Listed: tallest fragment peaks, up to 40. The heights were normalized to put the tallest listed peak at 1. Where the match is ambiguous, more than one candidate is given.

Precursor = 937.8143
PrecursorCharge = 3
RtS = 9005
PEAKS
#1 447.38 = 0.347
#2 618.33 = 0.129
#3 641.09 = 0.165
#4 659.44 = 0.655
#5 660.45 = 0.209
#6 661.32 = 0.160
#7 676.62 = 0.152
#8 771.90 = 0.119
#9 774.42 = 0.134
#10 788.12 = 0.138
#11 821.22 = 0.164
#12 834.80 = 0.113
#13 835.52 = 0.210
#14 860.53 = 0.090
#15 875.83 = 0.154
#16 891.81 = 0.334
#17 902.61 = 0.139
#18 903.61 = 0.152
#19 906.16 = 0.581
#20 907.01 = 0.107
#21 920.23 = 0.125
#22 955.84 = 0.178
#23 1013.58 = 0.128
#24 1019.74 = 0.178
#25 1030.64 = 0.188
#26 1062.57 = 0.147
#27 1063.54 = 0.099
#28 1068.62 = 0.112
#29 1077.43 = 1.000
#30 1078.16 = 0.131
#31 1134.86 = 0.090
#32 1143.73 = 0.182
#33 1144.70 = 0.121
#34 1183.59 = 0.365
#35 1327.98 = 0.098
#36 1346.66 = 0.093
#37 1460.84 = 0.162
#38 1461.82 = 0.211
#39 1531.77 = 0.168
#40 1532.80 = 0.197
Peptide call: (tmt)-IC(cam)DQ(deam)ISDAVLDAHLQQDPDAK(tmt) (0.95)
Modifications: a TMT 6/10/11-plex tag on the N-terminus, carbamidomethylation on C2, deamidation on Q4 and a TMT 6/10/11-plex tag on K21
Theoretical neutral mass: 2810.4162 Da
Explained intensity: 65%
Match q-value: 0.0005
Taxon: Homo sapiens
Precursor neutral mass: 2810.421 Da
Residues the ladder does not order: I1-D3, Q4-I5, S6-D7, A8-D11, P18-D19, A20-K21
Labelled peaks: 447.38 [y2 +AK(tmt)]; 659.44 [y4 +PD]; 774.42 [y5 +D]; 902.61 [y6 +Q]; 1030.64 [y7 +Q]; 1143.73 [y8 +L]; 641.09 [y9(2+) +H]; 676.62 [y10(2+) +A]; 875.83 [y14(2+)]; 618.33 [b3 +(tmt)-IC(cam)D]; 860.53 [b5 +Q(deam)I]; 1062.57 [b7 +SD]; 1460.84 [b11]; 1531.77 [b12 +A]; 834.80 [b13(2+) +H]; 891.81 [b14(2+) +L]; 955.84 [b15(2+) +Q]; 1019.74 [b16(2+) +Q]; 1077.43 [b17(2+) +D]; 1013.58 [y7-17]; 660.45 [y4 isotope]; 1063.54 [b7 isotope]; 1144.70 [y8 isotope]; 1532.80 [b12 isotope]

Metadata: Sample organism: Homo sapiens. Sample details: run type: fraction series; strain: Jurkat; material: cells; health: T-cell acute lymphoblastic leukemia cell line; time: 4 hours; tmt channels: vehicle (DMSO) x3, ALV1 1 µM, ALV2 1 µM; fraction: 17. The proteins underwent trypsin digestion. Acquisition details: instrument Orbitrap Fusion Lumos, fragmentation CID. MS2 resolution: low (0.5 m/z tolerance).